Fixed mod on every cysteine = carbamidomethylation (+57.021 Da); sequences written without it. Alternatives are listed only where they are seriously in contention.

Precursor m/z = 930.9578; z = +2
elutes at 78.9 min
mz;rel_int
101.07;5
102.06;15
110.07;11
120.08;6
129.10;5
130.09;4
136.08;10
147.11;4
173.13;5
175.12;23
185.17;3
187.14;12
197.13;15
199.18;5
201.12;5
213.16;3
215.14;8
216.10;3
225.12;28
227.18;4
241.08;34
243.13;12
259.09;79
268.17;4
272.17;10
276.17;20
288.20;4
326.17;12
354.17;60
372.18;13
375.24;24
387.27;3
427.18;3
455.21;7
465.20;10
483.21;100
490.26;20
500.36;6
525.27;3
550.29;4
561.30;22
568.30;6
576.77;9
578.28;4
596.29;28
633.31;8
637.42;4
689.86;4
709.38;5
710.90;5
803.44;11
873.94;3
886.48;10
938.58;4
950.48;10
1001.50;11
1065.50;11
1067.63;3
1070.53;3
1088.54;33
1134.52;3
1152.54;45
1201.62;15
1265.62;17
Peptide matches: {"(pyro)-QLEELLSDM(ox)K(gg)ADVTR": "almost certain, 99%"}
Formula: C77H129N21O30S
Monoisotopic mass: 1859.8935 Da
Precursor error: +4.1 ppm
Matched intensity: 86%
Backbone bonds with an ion: 13 of 14
Annotated peaks: 101.07 Imm-Q | 102.06 Imm-E | 173.13 internal-LS-CO | 175.12 y1 | 197.13 a2 | 199.18 internal-LL-CO | 201.12 internal-LS | 215.14 internal-LE-CO | 225.12 b2 | 227.18 internal-LL | 241.08 internal-EE-H2O | 243.13 internal-LE | 259.09 internal-EE | 276.17 y2 | 326.17 a3 | 354.17 b3 | 372.18 internal-LEE | 375.24 y3 | 455.21 a4 | 465.20 b4-H2O | 483.21 b4 | 490.26 y4 | 561.30 y5 | 568.30 a5 | 576.77 y9++ | 578.28 b5-H2O | 596.29 b5 | 633.31 y10++ | 689.86 y11++ | 709.38 b6 | 803.44 y6 | 886.48 y7-CH4SO | 950.48 y7 | 1001.50 y8-CH4SO | 1065.50 y8 | 1088.54 y9-CH4SO | 1134.52 y9-H2O | 1152.54 y9 | 1201.62 y10-CH4SO | 1265.62 y10

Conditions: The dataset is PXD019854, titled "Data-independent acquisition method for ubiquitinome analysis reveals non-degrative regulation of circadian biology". The sample analysed here came from Homo sapiens. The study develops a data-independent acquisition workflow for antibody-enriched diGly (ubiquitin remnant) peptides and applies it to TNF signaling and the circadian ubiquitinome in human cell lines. Experimental condition: strain: U2OS; material: cells; treatment: MG132 (proteasome inhibitor); dose: 10 µM; time: 4 h; medium: DMEM with 10% fetal bovine serum; extract: diGly (K-ε-GG) antibody enrichment; fraction: pool P2. The enzyme used for digestion was trypsin. Recorded with HCD fragmentation (instrument: Q Exactive).